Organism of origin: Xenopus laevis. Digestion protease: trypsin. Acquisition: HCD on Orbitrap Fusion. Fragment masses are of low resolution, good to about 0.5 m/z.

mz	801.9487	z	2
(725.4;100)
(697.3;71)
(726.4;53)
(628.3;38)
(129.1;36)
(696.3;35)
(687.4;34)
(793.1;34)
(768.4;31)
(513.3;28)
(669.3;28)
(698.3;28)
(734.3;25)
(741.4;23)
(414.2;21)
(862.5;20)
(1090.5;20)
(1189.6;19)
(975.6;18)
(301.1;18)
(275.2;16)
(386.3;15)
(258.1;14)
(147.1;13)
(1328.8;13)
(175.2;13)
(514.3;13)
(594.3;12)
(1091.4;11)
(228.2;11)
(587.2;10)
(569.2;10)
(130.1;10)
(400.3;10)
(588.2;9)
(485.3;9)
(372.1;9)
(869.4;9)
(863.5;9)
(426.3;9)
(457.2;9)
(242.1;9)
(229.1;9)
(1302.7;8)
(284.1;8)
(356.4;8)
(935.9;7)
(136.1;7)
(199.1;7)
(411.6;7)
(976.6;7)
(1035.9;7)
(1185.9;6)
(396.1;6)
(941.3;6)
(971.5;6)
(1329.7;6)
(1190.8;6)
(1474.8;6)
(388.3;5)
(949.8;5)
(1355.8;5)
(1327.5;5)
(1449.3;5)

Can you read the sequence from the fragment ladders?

The precursor ion at m/z 801.9487 carries charge 2+, so its neutral mass is 1601.883 Da.

The y ions, taken from the C-terminus, build up from water plus a proton (19.018):
y1 147.1: +128.1 = K/Q
y2 275.2: +128.1 = K/Q
y3 388.3: +113.1 = L/I
y? 734.3: +346.0 = an unread stretch
y? 862.5: +128.2 = K/Q
y? 975.6: +113.1 = L/I
y? 1090.5: +114.9 = D
y? 1189.6: +99.1 = V
y? 1302.7: +113.1 = L/I
y? 1474.8: +172.1 = a gap, perhaps A + T, or D + G
Subtract the last y ion from the whole peptide (MH+): 128.1 = K/Q

For the b series, read from the N-terminus and start from a proton (1.007):
b? 301.1: +300.1 = a gap, perhaps H + Y, or N + W
b? 414.2: +113.1 = L/I
b? 513.3: +99.1 = V
b? 628.3: +115.0 = D
b? 741.4: +113.1 = L/I
b? 869.4: +128.0 = K/Q
b? 1328.8: +459.4 = an unread stretch
Subtract the last b ion from the whole peptide (MH+, less water): 256.1 = a gap consistent with K/Q + K/Q

What the steps support is (K/Q)<172.1>LVDL(K/Q)<346.0>L(K/Q)(K/Q); they leave the rest open. Mass does not tell L from I, so L stands for either.

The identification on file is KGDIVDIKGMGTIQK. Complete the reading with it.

- GD: calculated 172.048, observed 172.1
- GMGT: calculated 346.131, observed 346.0
Whole peptide: calculated 1601.881 Da, measured 1601.883.

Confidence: very strong, 99%
Labelled peaks:
628.3 b6
129.1 y1-H2O
793.1 prec-H2O^2
513.3 b5
734.3 y7
741.4 b7
414.2 b4
862.5 y8
1090.5 y10
1189.6 y11
975.6 y9
301.1 b3
275.2 y2
386.3 a4
258.1 y2-NH3
147.1 y1
1328.8 b13
514.3 b5 13C
1091.4 y10 13C
485.3 a5
869.4 b8
863.5 y8 13C
1302.7 y12
284.1 b3-NH3
976.6 y9 13C
1329.7 b13 13C
1190.8 y11 13C
1474.8 y14
388.3 y3